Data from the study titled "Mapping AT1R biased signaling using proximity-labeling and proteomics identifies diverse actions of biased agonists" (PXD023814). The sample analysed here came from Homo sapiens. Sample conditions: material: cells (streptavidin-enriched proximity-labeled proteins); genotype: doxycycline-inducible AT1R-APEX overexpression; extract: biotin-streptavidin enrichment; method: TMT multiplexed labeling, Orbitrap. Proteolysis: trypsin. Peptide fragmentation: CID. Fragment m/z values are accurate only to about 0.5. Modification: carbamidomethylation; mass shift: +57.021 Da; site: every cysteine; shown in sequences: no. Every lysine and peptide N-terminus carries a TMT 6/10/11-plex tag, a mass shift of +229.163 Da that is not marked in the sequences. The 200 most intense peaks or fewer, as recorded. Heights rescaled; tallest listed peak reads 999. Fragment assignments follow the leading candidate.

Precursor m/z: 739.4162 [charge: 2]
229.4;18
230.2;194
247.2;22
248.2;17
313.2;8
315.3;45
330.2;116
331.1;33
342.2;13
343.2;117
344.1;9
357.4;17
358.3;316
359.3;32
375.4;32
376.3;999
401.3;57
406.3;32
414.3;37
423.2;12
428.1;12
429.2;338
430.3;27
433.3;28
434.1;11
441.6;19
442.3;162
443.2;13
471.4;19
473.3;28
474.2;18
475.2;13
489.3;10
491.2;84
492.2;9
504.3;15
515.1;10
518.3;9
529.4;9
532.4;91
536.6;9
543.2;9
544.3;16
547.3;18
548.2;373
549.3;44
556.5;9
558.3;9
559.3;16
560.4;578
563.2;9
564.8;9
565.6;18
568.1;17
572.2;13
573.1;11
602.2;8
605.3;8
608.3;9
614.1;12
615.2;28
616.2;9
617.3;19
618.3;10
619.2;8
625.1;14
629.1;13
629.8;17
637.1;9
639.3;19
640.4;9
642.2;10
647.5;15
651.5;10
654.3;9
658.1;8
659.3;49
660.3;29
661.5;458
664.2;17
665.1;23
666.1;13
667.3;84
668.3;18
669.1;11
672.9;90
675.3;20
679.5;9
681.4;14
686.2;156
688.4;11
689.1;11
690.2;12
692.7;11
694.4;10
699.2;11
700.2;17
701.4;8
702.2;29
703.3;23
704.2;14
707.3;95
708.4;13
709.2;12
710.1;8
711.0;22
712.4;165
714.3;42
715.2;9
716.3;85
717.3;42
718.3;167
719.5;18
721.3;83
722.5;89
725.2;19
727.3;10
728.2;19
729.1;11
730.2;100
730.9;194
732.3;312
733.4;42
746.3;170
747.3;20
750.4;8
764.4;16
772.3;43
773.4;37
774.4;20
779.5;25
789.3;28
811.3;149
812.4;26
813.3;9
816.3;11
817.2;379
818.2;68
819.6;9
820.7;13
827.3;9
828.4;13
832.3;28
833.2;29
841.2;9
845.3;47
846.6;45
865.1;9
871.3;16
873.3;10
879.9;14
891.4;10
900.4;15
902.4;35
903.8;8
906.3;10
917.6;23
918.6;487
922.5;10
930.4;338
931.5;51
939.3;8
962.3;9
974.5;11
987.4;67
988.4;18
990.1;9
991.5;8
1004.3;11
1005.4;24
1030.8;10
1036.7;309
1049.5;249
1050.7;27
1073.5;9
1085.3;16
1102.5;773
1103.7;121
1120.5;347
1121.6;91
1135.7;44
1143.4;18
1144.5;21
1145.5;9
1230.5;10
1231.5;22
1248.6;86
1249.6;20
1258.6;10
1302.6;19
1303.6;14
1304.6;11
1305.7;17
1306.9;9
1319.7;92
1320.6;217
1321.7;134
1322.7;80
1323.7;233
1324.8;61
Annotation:
| m/z | ion |
|---|---|
| 376.3 | y(1) +K |
| 491.2 | y(2) +D |
| 548.2 | y(3) +G |
| 661.5 | y(4) +L |
| 732.3 | y(5) +A |
| 918.6 | y(6) +W |
| 1049.5 | y(7) +M |
| 1120.5 | y(8) +A |
| 429.2 | b(2) +QA |
| 560.4 | b(3) +M |
| 746.3 | b(4) +W |
| 817.2 | b(5) +A |
| 930.4 | b(6) +L |
| 987.4 | b(7) +G |
| 1102.5 | b(8) +D |
| 473.3 | y(2)-H2O |
| 714.3 | y(5)-H2O |
| 330.2 | a(1) |
| 401.3 | a(2) |
| 532.4 | a(3) |
| 718.3 | a(4) |
| 358.3 | b(1) or y(1)-H2O |
| 730.2 | precursor-H2O²⁺ |
| 430.3 | b(2)+i |
| 492.2 | y(2)+i |
| 549.3 | y(3)+i |
| 715.2 | y(5)-H2O+i |
| 733.4 | y(5)+i |
| 747.3 | b(4)+i |
| 818.2 | b(5)+i |
| 931.5 | b(6)+i |
| 988.4 | b(7)+i |
| 1050.7 | y(7)+i |
| 1103.7 | b(8)+i |
| 1121.6 | y(8)+i |
Shortlist: {"QAMWALGDK": "99%"}
PTMs: only the fixed ones | Molecular formula: C61[13C]8H110N14[15N]2O17S | Precursor error: +0.9 ppm | Bond coverage: 8 of 8 | From protein: Acetyl-CoA carboxylase 1 (ACACA, Q13085) | Location: 235-243 | Protein's organism: Homo sapiens | Neutral mass: 1476.818 Da | Order not shown by the fragments: none